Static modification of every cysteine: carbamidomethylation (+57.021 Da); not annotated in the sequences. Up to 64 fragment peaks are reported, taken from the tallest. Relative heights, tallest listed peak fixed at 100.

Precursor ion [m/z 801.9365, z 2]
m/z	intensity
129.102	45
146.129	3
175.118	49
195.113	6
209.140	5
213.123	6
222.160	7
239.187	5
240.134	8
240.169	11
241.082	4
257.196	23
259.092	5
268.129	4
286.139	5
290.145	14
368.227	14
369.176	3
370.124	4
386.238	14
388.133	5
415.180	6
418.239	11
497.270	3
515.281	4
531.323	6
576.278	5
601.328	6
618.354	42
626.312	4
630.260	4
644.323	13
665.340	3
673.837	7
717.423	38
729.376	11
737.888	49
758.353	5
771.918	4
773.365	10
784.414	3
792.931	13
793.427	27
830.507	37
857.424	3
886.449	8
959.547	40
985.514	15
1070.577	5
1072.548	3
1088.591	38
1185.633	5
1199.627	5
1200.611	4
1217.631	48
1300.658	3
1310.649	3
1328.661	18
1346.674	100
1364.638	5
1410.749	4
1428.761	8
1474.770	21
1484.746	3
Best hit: KKEEEELVSLKDR
Estimated confidence: secure
Modified residues: none
Theoretical neutral mass: 1601.8625 Da
Precursor error: -2.5 ppm
Explained intensity: 84%
Explained peaks:
m/z 175.118: y1
m/z 290.145: y2
m/z 418.239: y3
m/z 531.323: y4
m/z 618.354: y5
m/z 717.423: y6
m/z 830.507: y7
m/z 959.547: y8
m/z 1088.591: y9
m/z 1217.631: y10
m/z 1346.674: y11
m/z 673.837: y11^2+
m/z 1474.770: y12
m/z 737.888: y12^2+
m/z 257.196: b2
m/z 386.238: b3
m/z 515.281: b4
m/z 644.323: b5
m/z 773.365: b6
m/z 886.449: b7
m/z 985.514: b8
m/z 1072.548: b9
m/z 1185.633: b10
m/z 1428.761: b12
m/z 601.328: y5-17
m/z 1070.577: y9-18
m/z 1199.627: y10-18
m/z 1200.611: y10-17
m/z 1328.661: y11-18
m/z 729.376: y12-17^2+
m/z 239.187: b2-18
m/z 240.169: b2-17
m/z 368.227: b3-18
m/z 497.270: b4-18
m/z 626.312: b5-18
m/z 1410.749: b12-18
m/z 792.931: precursor-18^2+
m/z 793.427: precursor-17^2+
m/z 241.082: internal-EE-18
m/z 259.092: internal-EE
m/z 370.124: internal-EEE-18
m/z 388.133: internal-EEE

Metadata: Species of origin: Homo sapiens. The sample: clinical group: histologically normal; time: fetal; material: heart; extract: basic reversed-phase peptide fractionation; method: basic reversed-phase fractionation, LTQ Orbitrap Elite; fraction: 03. For digestion, trypsin was used. The experiment used HCD for fragmentation.